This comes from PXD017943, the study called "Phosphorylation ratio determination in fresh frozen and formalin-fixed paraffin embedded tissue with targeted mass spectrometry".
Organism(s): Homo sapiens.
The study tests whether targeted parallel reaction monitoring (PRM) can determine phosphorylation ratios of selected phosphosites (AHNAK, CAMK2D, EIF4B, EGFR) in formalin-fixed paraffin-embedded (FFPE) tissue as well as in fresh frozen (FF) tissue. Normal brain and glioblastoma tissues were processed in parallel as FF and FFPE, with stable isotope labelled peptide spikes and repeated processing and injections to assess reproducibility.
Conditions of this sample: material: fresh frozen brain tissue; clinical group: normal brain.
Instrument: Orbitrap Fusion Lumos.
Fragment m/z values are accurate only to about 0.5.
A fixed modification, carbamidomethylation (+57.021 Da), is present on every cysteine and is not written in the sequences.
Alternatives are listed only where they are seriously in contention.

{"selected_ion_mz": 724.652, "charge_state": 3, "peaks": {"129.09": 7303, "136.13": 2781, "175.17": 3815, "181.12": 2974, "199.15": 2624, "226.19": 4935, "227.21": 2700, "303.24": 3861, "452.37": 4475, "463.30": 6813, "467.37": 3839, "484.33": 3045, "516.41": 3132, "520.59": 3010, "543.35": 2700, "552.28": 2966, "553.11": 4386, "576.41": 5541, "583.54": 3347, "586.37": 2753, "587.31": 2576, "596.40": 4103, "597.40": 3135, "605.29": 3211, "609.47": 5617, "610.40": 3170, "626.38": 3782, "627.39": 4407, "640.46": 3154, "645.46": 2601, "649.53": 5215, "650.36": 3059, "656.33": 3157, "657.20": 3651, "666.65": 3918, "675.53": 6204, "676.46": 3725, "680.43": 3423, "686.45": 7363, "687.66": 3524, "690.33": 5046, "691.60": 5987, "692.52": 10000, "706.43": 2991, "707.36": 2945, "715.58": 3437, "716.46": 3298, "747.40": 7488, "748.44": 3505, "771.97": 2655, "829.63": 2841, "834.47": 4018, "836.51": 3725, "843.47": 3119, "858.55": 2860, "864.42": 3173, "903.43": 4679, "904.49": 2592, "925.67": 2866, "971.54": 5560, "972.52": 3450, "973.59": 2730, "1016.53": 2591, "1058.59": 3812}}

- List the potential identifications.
  - KPPEFEGGESLS(+79.97)SGNLCQR - fairly high, 85%
- KPPEFEGGESLSS(+79.97)GNLCQR - very low, 10%
- KPPEFEGGES(+79.97)LSSGNLCQR - very low, 5%

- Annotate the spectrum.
  747.40 y6 | 463.30 y3 | 971.54 b9 | 576.41 y4 | 690.33 y5 | 226.19 b2 | 452.37 b4 | 834.47 y7 | 303.24 y2 | 175.17 y1 | 1058.59 b10 | 748.44 y6+i | 972.52 b9+i | 552.28 y10-98(2+) | 925.67 y16(2+) | 586.37 b11(2+) | 645.46 y12-98(2+) | 1016.53 y9-98

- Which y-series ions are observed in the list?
  y1, y2, y3, y4, y5, y6, y7 and y16.

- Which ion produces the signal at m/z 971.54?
  The peak at m/z 971.54 is b9: the first 9 residues (KPPEFEGGE), charge 1+.

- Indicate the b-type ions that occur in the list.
  b2, b4, b9, b10 and b11.

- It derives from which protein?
  Serine/threonine-protein kinase MARK1 (MARK1, Q9P0L2), residues 371 to 389.